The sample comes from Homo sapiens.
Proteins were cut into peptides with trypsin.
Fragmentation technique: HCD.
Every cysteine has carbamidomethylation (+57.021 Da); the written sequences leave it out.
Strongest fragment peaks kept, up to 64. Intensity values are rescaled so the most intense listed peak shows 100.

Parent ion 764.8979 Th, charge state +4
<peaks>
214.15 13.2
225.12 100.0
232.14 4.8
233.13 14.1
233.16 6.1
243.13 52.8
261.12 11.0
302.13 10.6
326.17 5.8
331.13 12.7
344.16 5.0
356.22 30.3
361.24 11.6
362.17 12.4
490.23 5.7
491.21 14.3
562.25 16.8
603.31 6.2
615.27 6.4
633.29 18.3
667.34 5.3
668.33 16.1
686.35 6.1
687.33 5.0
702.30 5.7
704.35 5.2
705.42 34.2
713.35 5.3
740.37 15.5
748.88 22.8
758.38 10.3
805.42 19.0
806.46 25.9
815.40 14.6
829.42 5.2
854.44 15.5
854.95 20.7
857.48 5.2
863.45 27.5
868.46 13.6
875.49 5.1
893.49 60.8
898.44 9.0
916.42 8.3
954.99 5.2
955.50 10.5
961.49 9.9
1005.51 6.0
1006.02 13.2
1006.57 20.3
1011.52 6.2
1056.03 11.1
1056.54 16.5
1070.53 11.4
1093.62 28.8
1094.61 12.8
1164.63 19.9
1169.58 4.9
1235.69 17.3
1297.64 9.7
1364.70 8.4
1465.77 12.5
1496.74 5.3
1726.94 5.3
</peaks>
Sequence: QITDNIFLTTAEVIAQQVSDKHLEEGR with an M+1 precursor
P(correct): 90%
Alternatives: nothing close
Molecular formula: C132H215N37O46
Backbone bonds with an ion: 15 of 26
Taxon: Homo sapiens
Measured neutral mass: 3055.562 Da (M+1 peak)
Interpreted peaks: 232.14: y2, 490.23: y4, 603.31: y5, 740.37: y6, 868.46: y7, 1070.53: y9, 1169.58: y10, 1297.64: y11, 713.35: y12(2+), 1496.74: y13, 748.88: y13(2+), 805.42: y14(2+), 854.95: y15(2+), 954.99: y17(2+), 1005.51: y18(2+), 1056.03: y19(2+), 704.35: y19(3+), 344.16: y3-NH3, 362.17: y6-NH3(2+), 225.12: b2-NH3, 326.17: b3-NH3, 667.34: b6-H2O, 668.33: b6-NH3, 815.40: b7-NH3, 214.15: a2, 302.13: int. TAE, 331.13: int. TDN, 955.50: y17(2+) M+1, 1056.54: y19(2+) M+1